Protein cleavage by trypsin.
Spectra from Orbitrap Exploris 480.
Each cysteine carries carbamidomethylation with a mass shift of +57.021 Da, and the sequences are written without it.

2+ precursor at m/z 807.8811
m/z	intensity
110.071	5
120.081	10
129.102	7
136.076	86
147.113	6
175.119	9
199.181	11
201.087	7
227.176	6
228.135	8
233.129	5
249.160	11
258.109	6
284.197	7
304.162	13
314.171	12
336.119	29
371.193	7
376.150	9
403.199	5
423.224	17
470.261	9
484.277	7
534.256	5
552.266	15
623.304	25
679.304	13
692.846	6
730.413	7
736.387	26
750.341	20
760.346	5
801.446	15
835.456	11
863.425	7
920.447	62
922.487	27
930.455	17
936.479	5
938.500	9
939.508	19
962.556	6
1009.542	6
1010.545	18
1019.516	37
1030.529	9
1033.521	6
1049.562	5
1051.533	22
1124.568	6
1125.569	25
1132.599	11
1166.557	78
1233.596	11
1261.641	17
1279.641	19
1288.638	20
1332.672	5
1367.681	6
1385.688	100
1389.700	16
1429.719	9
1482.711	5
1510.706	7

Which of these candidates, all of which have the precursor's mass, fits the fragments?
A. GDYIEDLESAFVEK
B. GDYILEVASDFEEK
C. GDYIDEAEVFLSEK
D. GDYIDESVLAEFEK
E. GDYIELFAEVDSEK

D, that is, GDYIDESVLAEFEK. Per candidate, the matched b and y ions number 5 for A, 5 for B, 6 for C, 11 for D and 4 for E.

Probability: 99%
Peak annotations: 120.081 = immonium F, 129.102 = y1-H2O, 136.076 = immonium Y, 147.113 = y1, 284.197 = int. VLA, 314.171 = int. LAE, 336.119 = b3, 423.224 = y3, 534.256 = y4-H2O, 552.266 = y4, 623.304 = y5, 736.387 = y6, 835.456 = y7, 922.487 = y8, 1033.521 = y9-H2O, 1051.533 = y9, 1166.557 = y10, 1261.641 = y11-H2O, 1279.641 = y11